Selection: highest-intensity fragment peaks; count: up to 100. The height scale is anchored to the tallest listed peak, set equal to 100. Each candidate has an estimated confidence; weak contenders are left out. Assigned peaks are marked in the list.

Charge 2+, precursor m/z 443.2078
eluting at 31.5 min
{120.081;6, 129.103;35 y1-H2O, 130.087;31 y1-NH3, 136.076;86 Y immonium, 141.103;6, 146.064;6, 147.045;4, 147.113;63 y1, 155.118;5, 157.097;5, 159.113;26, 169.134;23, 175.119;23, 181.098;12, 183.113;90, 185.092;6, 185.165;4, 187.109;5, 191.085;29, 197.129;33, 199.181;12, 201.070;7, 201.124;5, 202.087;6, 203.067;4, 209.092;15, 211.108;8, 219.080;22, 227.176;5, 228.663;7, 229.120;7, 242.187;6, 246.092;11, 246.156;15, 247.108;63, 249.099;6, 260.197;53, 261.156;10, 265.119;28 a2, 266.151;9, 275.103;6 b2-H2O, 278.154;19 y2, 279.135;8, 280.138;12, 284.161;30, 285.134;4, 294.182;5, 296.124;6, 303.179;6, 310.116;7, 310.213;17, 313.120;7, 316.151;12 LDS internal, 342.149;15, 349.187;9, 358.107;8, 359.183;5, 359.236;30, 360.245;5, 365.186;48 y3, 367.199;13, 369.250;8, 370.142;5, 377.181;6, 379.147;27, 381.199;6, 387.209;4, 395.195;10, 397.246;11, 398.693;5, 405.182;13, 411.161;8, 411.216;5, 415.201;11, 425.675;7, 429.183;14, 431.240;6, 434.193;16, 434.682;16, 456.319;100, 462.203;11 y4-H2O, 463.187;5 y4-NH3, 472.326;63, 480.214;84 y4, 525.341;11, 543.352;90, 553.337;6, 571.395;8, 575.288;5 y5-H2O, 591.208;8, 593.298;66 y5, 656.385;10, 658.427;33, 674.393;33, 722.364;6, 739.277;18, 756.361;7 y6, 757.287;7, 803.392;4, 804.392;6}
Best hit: EYLDSMK
Confidence: likely, 75%
Other contenders: EYLDAM(ox)K, long shot, 25%

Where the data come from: Sample species: Moorella thermoacetica ATCC 39073. Experimental condition: strain: ATCC 39073. Cleaved with trypsin. Instrument and fragmentation method: Orbitrap Fusion Lumos, HCD.